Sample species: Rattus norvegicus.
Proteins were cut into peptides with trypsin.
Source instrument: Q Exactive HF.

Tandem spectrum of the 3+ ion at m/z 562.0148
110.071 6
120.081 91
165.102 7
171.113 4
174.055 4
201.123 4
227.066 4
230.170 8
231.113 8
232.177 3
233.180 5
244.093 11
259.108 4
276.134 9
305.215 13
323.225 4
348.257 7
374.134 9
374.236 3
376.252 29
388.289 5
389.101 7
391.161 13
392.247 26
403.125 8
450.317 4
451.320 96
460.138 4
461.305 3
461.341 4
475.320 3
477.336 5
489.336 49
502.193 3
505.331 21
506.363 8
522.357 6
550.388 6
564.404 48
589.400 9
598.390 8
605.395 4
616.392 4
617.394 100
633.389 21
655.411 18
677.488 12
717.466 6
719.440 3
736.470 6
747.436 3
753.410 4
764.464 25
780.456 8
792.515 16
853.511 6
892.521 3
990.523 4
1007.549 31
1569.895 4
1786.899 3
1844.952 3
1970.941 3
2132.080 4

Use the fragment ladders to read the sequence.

For the precursor at m/z 562.0148 in charge state 3+, the neutral mass is 1683.023 Da.

y ions, from the C-terminus, starting at water plus a proton (19.018):
y1 451.320: +432.302 = K(+304.21)
y2 564.404: +113.084 = L/I
y3 677.488: +113.084 = L/I
y4 792.515: +115.027 = D
Remainder from the last y ion to MH+: 891.51 = a gap of unknown composition

b ions read from the N-terminal end; the starting point is a proton (1.007):
b1 376.252: +375.245 = A with the terminal +304.21
b2 489.336: +113.084 = L/I
b3 617.394: +128.058 = Q
b4 764.464: +147.070 = F
b5 892.521: +128.057 = Q
b6 1007.549: +115.028 = D
From the end of the b ladder to the whole peptide (MH+, less water): 658.47 = a gap of unknown composition

(+304.21)-ALQFQDLIK(+304.21) matches; calculated mass 1683.022 Da. The ladders do not distinguish L from I.

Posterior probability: 99%
Fragment ions:
mz,ion
451.320,y1 +K(+304.21)
564.404,y2 +I
677.488,y3 +L
792.515,y4 +D
376.252,b1 +(+304.21)-A
489.336,b2 +L
617.394,b3 +Q
764.464,b4 +F
892.521,b5 +Q
1007.549,b6 +D
747.436,b4-NH3
990.523,b6-NH3
348.257,a1
461.341,a2
589.400,a3
736.470,a4
244.093,int. QD
276.134,int. QF
391.161,int. FQD
120.081,immonium F
305.215,intact tag